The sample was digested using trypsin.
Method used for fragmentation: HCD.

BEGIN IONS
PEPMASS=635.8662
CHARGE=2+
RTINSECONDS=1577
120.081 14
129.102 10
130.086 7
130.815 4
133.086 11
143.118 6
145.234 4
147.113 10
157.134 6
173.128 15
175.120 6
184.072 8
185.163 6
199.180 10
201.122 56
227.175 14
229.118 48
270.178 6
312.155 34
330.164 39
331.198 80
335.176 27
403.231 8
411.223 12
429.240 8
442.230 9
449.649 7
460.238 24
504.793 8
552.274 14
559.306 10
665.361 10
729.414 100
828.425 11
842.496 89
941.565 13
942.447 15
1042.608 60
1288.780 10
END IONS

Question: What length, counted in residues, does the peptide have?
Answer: The peptide is 12 residues long.

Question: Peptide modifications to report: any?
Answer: Yes, the peptide carries deamidation on Q2.

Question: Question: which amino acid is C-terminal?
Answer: K, that is, lysine.

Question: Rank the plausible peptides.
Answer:
1. VQ(+0.98)TVLGLVEPSK | 0.99

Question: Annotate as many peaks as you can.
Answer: 129.102 [y1-H2O], 130.086 [y1-NH3], 147.113 [y1], 201.122 [a2], 229.118 [b2], 312.155 [b3-H2O], 330.164 [b3], 331.198 [y3], 411.223 [b4-H2O], 429.240 [b4], 442.230 [y4-H2O], 460.238 [y4], 559.306 [y5], 729.414 [y7], 842.496 [y8], 941.565 [y9], 1042.608 [y10]